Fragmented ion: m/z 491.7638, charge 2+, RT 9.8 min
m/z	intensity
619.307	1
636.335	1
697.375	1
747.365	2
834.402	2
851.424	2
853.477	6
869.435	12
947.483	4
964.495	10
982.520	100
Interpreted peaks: 697.38 is y6, 853.48 is y7 +R, 636.34 is b5, 851.42 is b7 +QS, 619.31 is b5-NH3, 747.37 is b6-NH3, 834.40 is b7-NH3, 982.52 is prec
Candidate: ERGRHQSL
Posterior probability: 90%
PTMs: none
Mass error: +2.7 ppm
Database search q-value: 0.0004
Species: Homo sapiens

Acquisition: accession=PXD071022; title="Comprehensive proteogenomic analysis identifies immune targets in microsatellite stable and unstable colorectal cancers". The sample derives from Homo sapiens. Sample conditions: material: primary tumor tissue (colon); clinical group: colorectal adenocarcinoma; extract: HLA class I peptides (W6/32 immunoprecipitation). No protease was added before measurement. Analysis was carried out on Orbitrap Ascend.